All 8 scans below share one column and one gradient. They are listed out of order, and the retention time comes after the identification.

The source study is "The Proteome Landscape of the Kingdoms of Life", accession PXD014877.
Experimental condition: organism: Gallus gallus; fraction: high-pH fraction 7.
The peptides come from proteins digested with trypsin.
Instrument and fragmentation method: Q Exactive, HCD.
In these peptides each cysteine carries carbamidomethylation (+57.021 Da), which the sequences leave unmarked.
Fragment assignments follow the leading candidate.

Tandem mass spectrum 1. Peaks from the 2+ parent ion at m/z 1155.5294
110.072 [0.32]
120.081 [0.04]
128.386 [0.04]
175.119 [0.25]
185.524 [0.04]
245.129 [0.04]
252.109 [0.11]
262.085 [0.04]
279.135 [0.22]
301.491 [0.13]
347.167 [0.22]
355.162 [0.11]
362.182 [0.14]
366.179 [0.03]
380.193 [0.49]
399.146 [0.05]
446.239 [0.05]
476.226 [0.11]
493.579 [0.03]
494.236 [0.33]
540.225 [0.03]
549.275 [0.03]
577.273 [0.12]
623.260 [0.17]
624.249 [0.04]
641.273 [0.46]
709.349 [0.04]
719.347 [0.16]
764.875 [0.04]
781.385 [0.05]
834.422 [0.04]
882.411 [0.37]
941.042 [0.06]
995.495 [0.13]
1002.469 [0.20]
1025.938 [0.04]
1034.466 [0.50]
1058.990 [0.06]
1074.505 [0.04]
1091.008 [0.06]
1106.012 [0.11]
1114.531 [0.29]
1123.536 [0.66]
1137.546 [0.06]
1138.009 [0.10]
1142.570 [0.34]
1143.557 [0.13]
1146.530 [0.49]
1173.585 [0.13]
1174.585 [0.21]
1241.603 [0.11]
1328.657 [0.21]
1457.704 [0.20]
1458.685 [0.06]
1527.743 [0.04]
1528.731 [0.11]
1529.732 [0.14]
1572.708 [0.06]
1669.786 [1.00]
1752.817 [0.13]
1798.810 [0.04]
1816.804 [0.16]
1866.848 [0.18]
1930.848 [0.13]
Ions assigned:
ion	m/z
y1 +R	175.12
y3 +GD	347.17
y4 +V	446.24
y6 +CL	719.35
y7 +Y	882.41
y8 +I	995.50
y9 +F	1142.57
y11 +SV	1328.66
y12 +E	1457.70
y14 +PD	1669.79
y15 +M(ox)	1816.80
y16 +N	1930.85
y17^2 +H	1034.47
y18^2 +L	1091.01
b3 +ELH	380.19
b4 +N	494.24
b5 +M(ox)	641.27
y15-CH4SO	1752.82
y15-H2O	1798.81
y17-CH4SO^2	1002.47
y17-NH3^2	1025.94
b3-H2O	362.18
b4-H2O	476.23
b5-CH4SO	577.27
b5-H2O	623.26
b5-NH3	624.25
parent-CH4SO^2	1123.54
parent-H2O^2	1146.53
int HN	252.11
int NM(ox)	262.09
int HNM(ox)	399.15
imm(H)	110.07
imm(F)	120.08
Top hit: ELHNM(ox)PDESVFIYCLVGDR - 99%
Elution time: 163.4 minutes

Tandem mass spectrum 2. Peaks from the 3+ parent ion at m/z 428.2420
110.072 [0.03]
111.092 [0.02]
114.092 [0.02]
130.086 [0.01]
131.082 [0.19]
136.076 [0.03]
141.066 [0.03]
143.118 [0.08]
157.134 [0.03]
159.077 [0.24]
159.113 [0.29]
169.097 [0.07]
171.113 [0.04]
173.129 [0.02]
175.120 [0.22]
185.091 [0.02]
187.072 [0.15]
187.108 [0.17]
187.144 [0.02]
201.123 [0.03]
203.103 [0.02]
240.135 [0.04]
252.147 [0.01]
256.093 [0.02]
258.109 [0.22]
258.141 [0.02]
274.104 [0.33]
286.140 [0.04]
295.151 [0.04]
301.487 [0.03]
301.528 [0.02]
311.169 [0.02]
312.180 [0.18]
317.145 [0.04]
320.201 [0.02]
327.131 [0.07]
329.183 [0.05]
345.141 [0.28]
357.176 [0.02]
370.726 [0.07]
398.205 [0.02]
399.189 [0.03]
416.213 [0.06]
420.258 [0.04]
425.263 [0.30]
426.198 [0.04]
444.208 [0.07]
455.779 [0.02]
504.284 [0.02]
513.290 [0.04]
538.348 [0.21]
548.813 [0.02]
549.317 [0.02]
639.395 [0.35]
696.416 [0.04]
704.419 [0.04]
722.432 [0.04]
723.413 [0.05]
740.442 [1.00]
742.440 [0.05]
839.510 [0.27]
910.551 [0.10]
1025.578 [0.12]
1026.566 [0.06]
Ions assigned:
ion	m/z
y1 +R	175.12
y2 +H	312.18
y3 +L	425.26
y4 +I	538.35
y5 +T	639.40
y5^2	320.20
y6 +T	740.44
y6^2	370.73
y7 +V	839.51
y7^2	420.26
y8 +A	910.55
y8^2	455.78
y9 +D	1025.58
y9^2	513.29
y10^2 +A	548.81
b2 +VS	187.11
b3 +A	258.14
b5 +DA	444.21
y2-NH3	295.15
y6-H2O	722.43
y6-NH3	723.41
y9-H2O^2	504.28
b2-H2O	169.10
b3-H2O	240.14
b5-H2O	426.20
a2	159.11
a5	416.21
int SA-CO	131.08
int SA-H2O	141.07
int AV-CO	143.12
int SA	159.08
int AV	171.11
int VT-CO	173.13
int TT-H2O	185.09
int AD	187.07
int VT	201.12
int TT	203.10
int SAD-H2O	256.09
int ADA	258.11
int SAD	274.10
int DAV	286.14
int SADA	345.14
int ADAV	357.18
imm(H)	110.07
y10^2+i	549.32
Top hit: VSADAVTTILHR - 99%
Elution time: 105.9 minutes

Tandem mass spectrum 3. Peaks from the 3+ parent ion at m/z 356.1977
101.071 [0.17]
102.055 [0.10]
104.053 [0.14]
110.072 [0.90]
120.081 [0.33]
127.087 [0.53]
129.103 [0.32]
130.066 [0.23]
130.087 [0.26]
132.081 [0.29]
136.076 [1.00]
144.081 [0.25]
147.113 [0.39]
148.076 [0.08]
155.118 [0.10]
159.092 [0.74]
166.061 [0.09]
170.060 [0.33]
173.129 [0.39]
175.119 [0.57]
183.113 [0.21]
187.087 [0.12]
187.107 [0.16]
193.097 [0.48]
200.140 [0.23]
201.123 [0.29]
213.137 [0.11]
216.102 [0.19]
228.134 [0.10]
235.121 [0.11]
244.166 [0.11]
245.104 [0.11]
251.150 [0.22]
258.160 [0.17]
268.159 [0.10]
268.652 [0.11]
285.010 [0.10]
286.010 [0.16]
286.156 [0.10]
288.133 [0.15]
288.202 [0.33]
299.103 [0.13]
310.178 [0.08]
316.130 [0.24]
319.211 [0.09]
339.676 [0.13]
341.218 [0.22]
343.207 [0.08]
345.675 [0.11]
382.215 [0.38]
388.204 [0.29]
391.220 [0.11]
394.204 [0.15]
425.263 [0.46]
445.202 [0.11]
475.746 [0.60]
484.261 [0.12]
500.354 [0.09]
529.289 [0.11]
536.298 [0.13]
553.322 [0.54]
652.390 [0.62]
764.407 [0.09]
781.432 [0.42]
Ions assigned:
ion	m/z
y1 +R	175.12
y2 +L	288.20
y3 +H	425.26
y3^2	213.14
y4 +Q	553.32
y5 +V	652.39
y6 +E	781.43
y6^2	391.22
y7^2 +W	484.26
b2 +VW	286.16
y4-NH3	536.30
y4-NH3^2	268.65
y6-NH3	764.41
y6-H2O^2	382.22
y7-NH3^2	475.75
a2	258.16
int VQ-CO	200.14
int VQ	228.13
int HL	251.15
int WE-CO	288.13
int WE	316.13
imm(Q)	101.07
imm(E)	102.06
imm(H)	110.07
imm(W)	159.09
Top hit: VWEVQHLR - 99%
Elution time: 72.6 minutes

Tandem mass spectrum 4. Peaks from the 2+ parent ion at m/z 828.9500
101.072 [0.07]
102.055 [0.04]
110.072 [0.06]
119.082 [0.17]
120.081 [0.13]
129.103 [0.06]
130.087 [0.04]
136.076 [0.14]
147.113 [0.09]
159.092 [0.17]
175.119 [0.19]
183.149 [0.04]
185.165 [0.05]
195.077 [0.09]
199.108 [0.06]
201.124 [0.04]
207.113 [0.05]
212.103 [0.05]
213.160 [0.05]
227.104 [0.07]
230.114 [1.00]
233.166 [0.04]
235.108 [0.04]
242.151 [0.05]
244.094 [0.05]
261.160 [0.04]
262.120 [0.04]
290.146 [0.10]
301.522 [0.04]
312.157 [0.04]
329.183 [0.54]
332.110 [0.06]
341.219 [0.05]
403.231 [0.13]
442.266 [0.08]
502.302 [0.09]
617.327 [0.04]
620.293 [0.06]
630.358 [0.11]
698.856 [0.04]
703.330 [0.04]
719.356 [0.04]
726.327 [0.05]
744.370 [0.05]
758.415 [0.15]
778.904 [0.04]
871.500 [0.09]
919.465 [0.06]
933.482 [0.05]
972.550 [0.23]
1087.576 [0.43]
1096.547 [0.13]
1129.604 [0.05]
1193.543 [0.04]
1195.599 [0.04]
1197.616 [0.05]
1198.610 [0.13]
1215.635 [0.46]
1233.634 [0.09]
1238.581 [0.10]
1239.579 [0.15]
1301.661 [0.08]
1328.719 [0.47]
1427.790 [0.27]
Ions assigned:
ion	m/z
y1 +R	175.12
y2 +D	290.15
y3 +L	403.23
y4 +V	502.30
y5 +Q	630.36
y6 +Q	758.42
y7 +L	871.50
y8 +T	972.55
y9 +D	1087.58
y10 +Q	1215.64
y11 +L	1328.72
y12 +V	1427.79
b2 +TQ	230.11
b3 +V	329.18
b4 +L	442.27
y10-H2O	1197.62
y10-NH3	1198.61
b2-H2O	212.10
b3-NH3	312.16
int VL-CO	185.17
int VL	213.16
int LQ	242.15
int QD	244.09
int QVL	341.22
imm(Q)	101.07
Top hit: TQVLQDTLQQVLDR - 99%
Elution time: 163.7 minutes

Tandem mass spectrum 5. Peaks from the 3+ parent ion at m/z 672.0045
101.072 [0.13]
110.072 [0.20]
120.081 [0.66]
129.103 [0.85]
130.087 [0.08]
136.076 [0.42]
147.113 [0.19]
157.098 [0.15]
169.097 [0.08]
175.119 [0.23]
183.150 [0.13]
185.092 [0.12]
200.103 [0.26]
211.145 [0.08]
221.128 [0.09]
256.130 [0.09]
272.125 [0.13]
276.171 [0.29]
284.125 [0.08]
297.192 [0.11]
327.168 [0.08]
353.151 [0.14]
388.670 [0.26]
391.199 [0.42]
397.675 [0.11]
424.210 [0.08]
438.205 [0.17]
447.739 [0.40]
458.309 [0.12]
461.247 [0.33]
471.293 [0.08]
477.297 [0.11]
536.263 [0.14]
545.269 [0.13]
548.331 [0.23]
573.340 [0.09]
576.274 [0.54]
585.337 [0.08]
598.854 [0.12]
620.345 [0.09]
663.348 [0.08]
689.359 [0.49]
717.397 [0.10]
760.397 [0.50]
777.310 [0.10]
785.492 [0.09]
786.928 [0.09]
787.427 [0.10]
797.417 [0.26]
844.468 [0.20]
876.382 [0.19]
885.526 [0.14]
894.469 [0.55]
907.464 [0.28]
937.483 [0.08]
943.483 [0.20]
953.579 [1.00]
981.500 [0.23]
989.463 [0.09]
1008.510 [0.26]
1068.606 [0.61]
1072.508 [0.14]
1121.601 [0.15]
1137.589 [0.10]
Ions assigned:
ion	m/z
y1 +R	175.12
y4 +SAQ	461.25
y5 +D	576.27
y6 +I	689.36
y7 +A	760.40
y8 +F	907.46
y9 +T	1008.51
y10 +L	1121.60
y17^2	943.48
b7^2	397.68
b6-H2O^2	353.15
b7-NH3	777.31
b7-H2O^2	388.67
b8-NH3	876.38
b8-H2O^2	438.21
b9-NH3	989.46
b10-H2O^2	545.27
a1	101.07
imm(H)	110.07
imm(F)	120.08
Top hit: QEQEAHAVLTFAIDSAQR - 99%
Elution time: 130.4 minutes

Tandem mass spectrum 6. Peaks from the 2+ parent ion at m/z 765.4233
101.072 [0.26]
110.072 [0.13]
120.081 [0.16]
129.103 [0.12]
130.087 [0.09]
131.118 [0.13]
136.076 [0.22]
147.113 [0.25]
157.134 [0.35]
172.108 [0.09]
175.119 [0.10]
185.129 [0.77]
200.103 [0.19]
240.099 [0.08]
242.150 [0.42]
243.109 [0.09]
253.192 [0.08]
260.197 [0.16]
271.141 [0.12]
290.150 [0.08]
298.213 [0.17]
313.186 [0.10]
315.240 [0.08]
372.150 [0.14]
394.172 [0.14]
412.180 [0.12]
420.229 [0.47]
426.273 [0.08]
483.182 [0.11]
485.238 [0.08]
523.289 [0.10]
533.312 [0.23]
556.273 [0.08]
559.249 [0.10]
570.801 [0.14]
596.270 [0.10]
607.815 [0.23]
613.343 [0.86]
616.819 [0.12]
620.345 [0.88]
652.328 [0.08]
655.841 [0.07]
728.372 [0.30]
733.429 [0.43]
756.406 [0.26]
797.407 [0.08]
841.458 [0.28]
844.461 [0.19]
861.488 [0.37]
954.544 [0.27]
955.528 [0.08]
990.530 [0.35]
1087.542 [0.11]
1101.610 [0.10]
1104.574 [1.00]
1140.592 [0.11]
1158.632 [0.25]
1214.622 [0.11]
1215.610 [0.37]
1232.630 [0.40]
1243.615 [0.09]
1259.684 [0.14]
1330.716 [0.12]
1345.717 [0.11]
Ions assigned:
ion	m/z
y1 +K	147.11
y2 +L	260.20
y3 +C	420.23
y4 +L	533.31
y5 +S	620.35
y6 +I	733.43
y7 +Q	861.49
y8 +E	990.53
y9 +N	1104.57
y10 +Q	1232.63
y10^2	616.82
y11 +I	1345.72
b2 +LA	185.13
b3 +I	298.21
b4 +Q	426.27
y1-H2O	129.10
y1-NH3	130.09
y7-NH3	844.46
y9-NH3	1087.54
y10-H2O	1214.62
y10-NH3	1215.61
y10-H2O^2	607.82
b5-NH3	523.29
b6-NH3	652.33
a2	157.13
int IQ	242.15
int QN	243.11
int AIQ	313.19
int QNE	372.15
int IQNE	485.24
imm(Q)	101.07
Top hit: LAIQNEQISLCLK - 99%
Elution time: 137.5 minutes

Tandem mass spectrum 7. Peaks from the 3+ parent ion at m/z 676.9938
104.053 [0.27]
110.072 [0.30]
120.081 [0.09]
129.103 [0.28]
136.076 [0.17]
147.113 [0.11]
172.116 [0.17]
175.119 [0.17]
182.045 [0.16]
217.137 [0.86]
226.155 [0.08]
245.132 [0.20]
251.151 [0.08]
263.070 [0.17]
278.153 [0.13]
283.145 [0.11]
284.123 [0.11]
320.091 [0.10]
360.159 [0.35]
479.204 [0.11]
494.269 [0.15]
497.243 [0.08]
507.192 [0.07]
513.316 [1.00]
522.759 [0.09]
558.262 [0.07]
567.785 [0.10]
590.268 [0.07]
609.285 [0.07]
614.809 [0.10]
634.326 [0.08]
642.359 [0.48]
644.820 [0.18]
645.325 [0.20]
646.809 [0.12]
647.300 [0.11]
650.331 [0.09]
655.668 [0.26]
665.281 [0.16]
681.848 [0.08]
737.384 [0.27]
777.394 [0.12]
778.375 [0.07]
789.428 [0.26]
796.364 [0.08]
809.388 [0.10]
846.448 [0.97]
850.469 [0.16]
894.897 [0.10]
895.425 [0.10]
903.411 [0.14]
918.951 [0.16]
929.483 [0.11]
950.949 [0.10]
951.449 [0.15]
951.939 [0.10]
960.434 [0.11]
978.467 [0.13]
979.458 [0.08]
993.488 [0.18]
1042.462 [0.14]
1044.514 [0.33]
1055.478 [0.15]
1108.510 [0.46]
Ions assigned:
ion	m/z
y1 +K	147.11
y2 +M	278.15
y6	796.36
y7 +V	895.43
y8 +M(ox)	1042.46
y9^2 +H	590.27
y10^2 +L	646.81
y13^2 +PID	809.39
y16^2 +PGE	950.95
b2 +KP	226.16
b7	737.38
b8 +L	850.47
b9^2 +H	494.27
b10^2 +M(ox)	567.79
b12^2 +VE	681.85
y1-H2O	129.10
y8-CH4SO	978.47
y10-CH4SO^2	614.81
y13-CH4SO^2	777.39
y16-CH4SO^2	918.95
parent-CH4SO^3	655.67
imm(M)	104.05
imm(H)	110.07
y16^2+i	951.45
Top hit: KPGEPIDLHM(ox)VEIM(ox)EMK - 85%
Elution time: 109.7 minutes

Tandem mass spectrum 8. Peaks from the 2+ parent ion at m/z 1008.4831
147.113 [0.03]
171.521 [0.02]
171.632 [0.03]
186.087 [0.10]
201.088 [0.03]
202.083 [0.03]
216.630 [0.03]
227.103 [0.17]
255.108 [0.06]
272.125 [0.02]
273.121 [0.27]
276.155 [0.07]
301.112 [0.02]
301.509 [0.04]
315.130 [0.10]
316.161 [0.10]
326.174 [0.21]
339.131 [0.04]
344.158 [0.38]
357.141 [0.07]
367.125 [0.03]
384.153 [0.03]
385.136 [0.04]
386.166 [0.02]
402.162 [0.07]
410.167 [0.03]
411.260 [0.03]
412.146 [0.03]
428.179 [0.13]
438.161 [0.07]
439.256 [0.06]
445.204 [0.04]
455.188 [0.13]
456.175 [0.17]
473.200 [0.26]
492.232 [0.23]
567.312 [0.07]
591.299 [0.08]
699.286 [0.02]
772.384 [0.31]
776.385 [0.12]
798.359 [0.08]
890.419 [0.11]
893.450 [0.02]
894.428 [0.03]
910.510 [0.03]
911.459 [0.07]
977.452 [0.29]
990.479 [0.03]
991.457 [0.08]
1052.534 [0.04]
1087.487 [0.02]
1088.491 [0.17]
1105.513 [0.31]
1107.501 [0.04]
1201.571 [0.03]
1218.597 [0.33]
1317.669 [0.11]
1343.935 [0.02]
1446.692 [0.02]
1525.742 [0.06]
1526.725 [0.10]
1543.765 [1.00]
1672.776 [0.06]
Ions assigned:
ion	m/z
y1 +K	147.11
y2 +E	276.16
y4 +SE	492.23
y5 +V	591.30
y7 +GQ	776.39
y8 +N	890.42
y9 +S	977.45
y10 +Q	1105.51
y11 +I	1218.60
y12 +V	1317.67
y13 +E	1446.69
y14 +P	1543.77
y14^2	772.38
b3 +ASN	273.12
b4 +A	344.16
b5 +E	473.20
b7 +PE	699.29
b8 +V	798.36
b9 +I	911.46
y10-H2O	1087.49
y10-NH3	1088.49
y11-NH3	1201.57
y14-H2O	1525.74
y14-NH3	1526.73
b3-H2O	255.11
b5-H2O	455.19
b5-NH3	456.18
b9-H2O	893.45
b9-NH3	894.43
a4	316.16
a5	445.20
int NA	186.09
int AE	201.09
int SN	202.08
int EP	227.10
int NAE	315.13
int PEV	326.17
int SNAE	402.16
int PEVI	439.26
int PEVIQ	567.31
Top hit: ASNAEPEVIQSNGQVSEEK - 99%
Elution time: 66.4 minutes